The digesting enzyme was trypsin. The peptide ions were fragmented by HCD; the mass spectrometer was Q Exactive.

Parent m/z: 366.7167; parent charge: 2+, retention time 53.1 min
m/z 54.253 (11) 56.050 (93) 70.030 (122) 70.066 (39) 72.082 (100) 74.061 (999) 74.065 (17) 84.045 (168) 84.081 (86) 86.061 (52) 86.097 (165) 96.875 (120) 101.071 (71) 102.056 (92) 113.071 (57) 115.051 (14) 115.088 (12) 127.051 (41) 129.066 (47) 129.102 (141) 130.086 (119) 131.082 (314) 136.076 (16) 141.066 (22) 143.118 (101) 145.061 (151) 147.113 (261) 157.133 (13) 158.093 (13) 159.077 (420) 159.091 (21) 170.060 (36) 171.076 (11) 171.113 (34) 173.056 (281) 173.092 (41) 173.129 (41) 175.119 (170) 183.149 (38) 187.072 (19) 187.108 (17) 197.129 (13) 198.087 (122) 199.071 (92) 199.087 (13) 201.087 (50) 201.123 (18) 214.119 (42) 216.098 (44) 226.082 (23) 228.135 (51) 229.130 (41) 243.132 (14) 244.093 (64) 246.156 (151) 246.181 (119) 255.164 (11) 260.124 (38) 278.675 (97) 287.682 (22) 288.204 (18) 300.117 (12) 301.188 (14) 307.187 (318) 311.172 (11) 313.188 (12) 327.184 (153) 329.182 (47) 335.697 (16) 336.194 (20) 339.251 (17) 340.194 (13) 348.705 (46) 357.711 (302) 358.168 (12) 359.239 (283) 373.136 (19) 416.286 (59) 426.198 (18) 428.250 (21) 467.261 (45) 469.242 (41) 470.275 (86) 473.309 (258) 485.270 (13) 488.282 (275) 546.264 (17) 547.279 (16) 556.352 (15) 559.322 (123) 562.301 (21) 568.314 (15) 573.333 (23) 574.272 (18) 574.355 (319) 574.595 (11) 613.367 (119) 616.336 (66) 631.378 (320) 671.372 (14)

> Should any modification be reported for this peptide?
No reportable modification.

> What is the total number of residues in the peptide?
It has 8 residues.

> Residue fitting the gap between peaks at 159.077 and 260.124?
Gap: 101.047 | Match: threonine (T) | Residue mass: 101.048

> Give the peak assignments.
y1 +K 147.113
y2 +V 246.181
y4 +GL 416.286
y5 +G 473.309
y6 +T 574.355
y6²⁺ 287.682
y7 +G 631.378
b2 +TG 159.077
b3 +T 260.124
y1-H2O 129.102
y1-NH3 130.086
y6-H2O²⁺ 278.675
y7-H2O 613.367
y7-H2O²⁺ 307.187
b2-H2O 141.066
b6-H2O 469.242
b7-H2O 568.314
a1 74.061
a2 131.082
prec-H2O²⁺ 357.711
internal-GG 115.051
internal-GL-CO 143.118
internal-GL 171.113
internal-GTG-H2O 198.087
internal-GTG 216.098
internal-GGL 228.135
internal-TGGL 329.182
V immonium 72.082
K-NH3 immonium 84.081
L/I immonium 86.097

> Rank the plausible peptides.
TGTGGLVK
Probability correct: 0.99
Alternative assignments: -

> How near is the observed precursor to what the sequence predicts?
The m/z should be 366.7162 in theory, so the error is +1.5 ppm.

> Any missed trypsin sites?
Zero missed sites.

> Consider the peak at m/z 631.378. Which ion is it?
Ion y7 is the peak at m/z 631.378: the last 7 residues (GTGGLVK), charge 1+.

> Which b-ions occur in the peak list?
b2 and b3.